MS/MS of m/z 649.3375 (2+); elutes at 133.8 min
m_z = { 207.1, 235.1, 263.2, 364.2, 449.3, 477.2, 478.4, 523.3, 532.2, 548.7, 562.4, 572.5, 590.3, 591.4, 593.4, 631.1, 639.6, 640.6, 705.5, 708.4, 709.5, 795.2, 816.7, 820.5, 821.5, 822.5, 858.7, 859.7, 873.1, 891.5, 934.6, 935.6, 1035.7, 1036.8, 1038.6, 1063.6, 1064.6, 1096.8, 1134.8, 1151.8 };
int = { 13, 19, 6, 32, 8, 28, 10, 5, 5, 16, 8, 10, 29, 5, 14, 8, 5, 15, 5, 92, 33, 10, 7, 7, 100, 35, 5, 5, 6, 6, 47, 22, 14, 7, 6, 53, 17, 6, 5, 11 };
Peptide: YAELLDDAFLK
Posterior probability: 99%
Mods: none
Elemental formula: C61H92N12O19
Precursor error: +0.2 ppm
Intensity explained: 86%
Bond coverage: 10 of 10
Precursor neutral mass: 1296.660 Da
Stretches of unproven order: none
Fragment assignments: 207.1 is a2 | 235.1 is b2 | 364.2 is b3 | 449.3 is a4 | 477.2 is b4 | 478.4 is y4 | 523.3 is y9-H2O++ | 532.2 is y9++ | 562.4 is a5 | 590.3 is b5 | 591.4 is b5 13C | 593.4 is y5 | 640.6 is prec-H2O++ | 705.5 is b6 | 708.4 is y6 | 709.5 is y6 13C | 820.5 is b7 | 821.5 is y7 | 822.5 is y7 13C | 891.5 is b8 | 934.6 is y8 | 935.6 is y8 13C | 1038.6 is b9 | 1063.6 is y9 | 1064.6 is y9 13C | 1134.8 is y10 | 1151.8 is b10

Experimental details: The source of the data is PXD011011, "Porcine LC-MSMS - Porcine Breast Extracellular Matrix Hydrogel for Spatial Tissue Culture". Material from Sus scrofa domesticus was analysed. Conditions of this sample: material: decellularized breast fatty tissue extracellular matrix. Digestion: trypsin. Acquisition was done on LTQ Orbitrap Elite. The fragment scans are low resolution (about ±0.5 m/z).